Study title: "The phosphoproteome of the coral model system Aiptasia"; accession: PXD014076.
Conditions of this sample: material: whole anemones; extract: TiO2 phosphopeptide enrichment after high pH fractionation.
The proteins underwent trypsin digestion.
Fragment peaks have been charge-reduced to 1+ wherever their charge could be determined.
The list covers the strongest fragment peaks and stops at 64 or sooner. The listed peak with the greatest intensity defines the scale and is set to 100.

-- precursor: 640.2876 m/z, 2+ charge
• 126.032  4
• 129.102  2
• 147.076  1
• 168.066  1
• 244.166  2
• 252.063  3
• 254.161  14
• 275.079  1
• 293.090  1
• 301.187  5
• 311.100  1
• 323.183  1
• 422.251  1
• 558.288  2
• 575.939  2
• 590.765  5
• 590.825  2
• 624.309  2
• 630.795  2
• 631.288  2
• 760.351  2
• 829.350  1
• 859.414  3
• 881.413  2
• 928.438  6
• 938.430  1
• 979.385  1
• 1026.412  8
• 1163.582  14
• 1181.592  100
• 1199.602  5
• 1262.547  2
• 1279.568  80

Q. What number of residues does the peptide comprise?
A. Peptide length = 11 residues.

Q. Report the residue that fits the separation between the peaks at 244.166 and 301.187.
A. That is a gap of 57.021, so it matches glycine (G) (residue mass 57.021).

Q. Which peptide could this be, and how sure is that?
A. RPS[Phospho]VSDQEGPK
Est. probability: 0.98

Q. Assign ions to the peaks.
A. 129.102 [y1-H2O], 244.166 [y2], 254.161 [b2], 301.187 [y3], 323.183 [b3-H3PO4], 422.251 [b4-H3PO4], 558.288 [y5], 624.309 [b6-H3PO4], 631.288 [precursor-H2O++], 760.351 [y7], 859.414 [y8], 881.413 [b8-H3PO4], 928.438 [y9-H3PO4], 938.430 [b9-H3PO4], 979.385 [b8], 1026.412 [y9], 1279.568 [precursor]

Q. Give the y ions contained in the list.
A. y2, y3, y5, y7, y8 and y9.

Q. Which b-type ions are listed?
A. b2 and b8.

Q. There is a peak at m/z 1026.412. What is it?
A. The ion at m/z 1026.412 is y9, corresponding to the last 9 residues (SVSDQEGPK), charge 1+.